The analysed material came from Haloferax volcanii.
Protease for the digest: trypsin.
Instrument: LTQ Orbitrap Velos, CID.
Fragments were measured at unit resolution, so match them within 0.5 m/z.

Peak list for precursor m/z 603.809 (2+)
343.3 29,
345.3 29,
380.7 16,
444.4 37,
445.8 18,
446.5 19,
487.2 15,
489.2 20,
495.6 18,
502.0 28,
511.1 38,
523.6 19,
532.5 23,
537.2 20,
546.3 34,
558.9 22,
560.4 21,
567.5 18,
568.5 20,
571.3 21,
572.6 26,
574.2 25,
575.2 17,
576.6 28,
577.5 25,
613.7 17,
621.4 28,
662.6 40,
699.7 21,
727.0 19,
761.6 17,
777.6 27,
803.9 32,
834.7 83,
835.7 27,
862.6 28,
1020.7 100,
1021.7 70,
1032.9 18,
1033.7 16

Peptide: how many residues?
12 residues long.

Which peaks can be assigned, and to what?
{"y3 +AVR": 345.3, "y4 +V": 444.4, "y6 +AF": 662.6, "y7 +D": 777.6, "y8 +G": 834.7, "y10 +GE": 1020.7, "y10++": 511.1, "b9": 862.6, "y8 M+1": 835.7, "y10 M+1": 1021.7}

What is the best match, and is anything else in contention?
* SVGEGDAFVAVR | 0.99

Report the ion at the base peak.
Identity of m/z 1020.7: y10 - the last 10 residues (GEGDAFVAVR), charge 1+.